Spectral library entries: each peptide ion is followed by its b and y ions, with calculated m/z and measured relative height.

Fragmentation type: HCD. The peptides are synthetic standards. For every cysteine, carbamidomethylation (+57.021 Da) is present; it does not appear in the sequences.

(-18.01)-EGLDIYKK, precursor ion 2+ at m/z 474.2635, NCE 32
147.113 52 y1
169.061 6 b2
275.208 47 y2
276.181 2 y4^2
282.145 31 b3
333.695 12 y5^2
390.237 8 y6^2
397.172 100 b4
401.211 3 b7^2
418.747 6 y7^2
438.271 77 y3
510.256 15 b5
551.355 49 y4
666.382 48 y5
779.466 3 y6

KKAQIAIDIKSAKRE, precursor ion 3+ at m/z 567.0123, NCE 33
129.102 90 b2^2
148.060 9 y1
257.197 10 b2
295.666 6 y5^2
304.162 3 y2
328.234 3 b3
359.714 27 y6^2
416.256 84 y7^2
432.257 6 y3
434.766 11 b8^2
456.293 3 b4
473.769 9 y8^2
503.294 13 y4
530.311 4 y9^2
555.356 4 b10^2
565.830 16 y10^2
569.377 9 b5
590.326 100 y5
598.872 1 b11^2
622.372 19 y11^2
640.414 10 b6
686.401 11 y12^2
718.421 36 y6
721.920 74 y13^2
753.498 6 b7
785.967 44 y14^2
831.505 11 y7
868.525 43 b8
946.532 17 y8
981.609 11 b9
1059.616 9 y9
1130.653 10 y10
1243.737 4 y11

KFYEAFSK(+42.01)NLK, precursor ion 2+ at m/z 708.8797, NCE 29
147.113 22 y1
260.197 7 y2
276.171 14 b2
374.240 11 y3
439.234 7 b3
544.345 14 y4
568.277 9 b4
631.377 23 y5
635.827 9 b10^2
639.314 5 b5
778.446 35 y6
786.382 5 b6
849.483 49 y7
978.525 41 y8
1043.520 15 b8
1141.589 100 y9
1157.563 11 b9
1270.647 9 b10
1288.657 60 y10

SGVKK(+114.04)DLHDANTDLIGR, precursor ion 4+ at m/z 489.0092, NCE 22
173.116 5 y3^2
175.119 2 y1
229.658 8 y4^2
232.140 51 y2
337.695 2 y6^2
345.224 69 y3
427.218 3 b11^3
458.309 48 y4
460.900 6 b12^3
490.270 2 b8^2
499.243 30 b13^3
536.937 2 b14^3
547.783 2 b9^2
573.336 10 y5
583.302 4 b10^2
640.323 27 b11^2
690.847 17 b12^2
729.389 2 b6
748.360 100 b13^2
791.403 2 y13^2
804.902 30 b14^2

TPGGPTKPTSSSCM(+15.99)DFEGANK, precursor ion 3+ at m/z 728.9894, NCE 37
147.113 39 y1
199.108 79 b2
256.129 31 b3
261.156 66 y2
313.151 48 b4
332.193 21 y3
389.214 100 y4
410.203 16 b5
464.197 5 y8^2
511.251 13 b6
518.257 40 y5
544.213 6 y9^2
549.775 6 b12^2
639.346 24 b7
665.325 68 y6
736.399 8 b8
760.821 6 b15^2
780.352 59 y7
837.859 5 y15^2
924.479 5 b10
927.388 26 y8
936.909 5 y17^2
993.930 7 y19^2
1087.418 16 y9
1098.543 9 b12
1174.450 5 y10
1261.482 6 y11
1348.514 6 y12
1546.615 20 y14

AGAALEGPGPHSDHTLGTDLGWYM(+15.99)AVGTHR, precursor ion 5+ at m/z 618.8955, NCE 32
129.066 57 b2
136.074 91 Y immonium
175.119 22 y1
200.103 84 b3
207.116 2 y3^2
235.627 4 y4^2
263.134 2 y7^3
271.140 29 b4
285.161 8 y5^2
312.178 10 y2
320.680 5 y6^2
384.224 6 b5
394.198 16 y7^2
413.226 11 y3
470.247 100 y4
475.729 22 y8^2
513.267 2 b6
557.269 2 b18^3
568.769 8 y9^2
569.315 53 y5
597.280 12 y10^2
640.353 80 y6
644.312 2 y17^3
649.300 2 b14^2
652.313 2 b21^3
653.822 4 y11^2
711.335 2 y12^2
711.665 2 y19^3
756.365 3 b16^2
757.352 3 y20^3
761.859 3 y13^2
768.694 3 b23^3
784.876 3 b17^2
787.388 44 y7
790.370 11 y14^2
808.710 2 y22^3
835.400 3 b18^2
841.061 3 y23^3
841.385 9 b25^3
846.912 4 y15^2
860.068 6 y24^3
892.914 5 b19^2
893.415 5 b27^3
897.436 10 y16^2
903.082 4 y25^3
940.777 2 y26^3
950.451 26 y8
958.474 3 b11
977.966 9 b21^2
1071.006 3 b22^2
1136.531 5 y9
1193.552 7 y10
1306.636 1 y11
1579.732 2 y14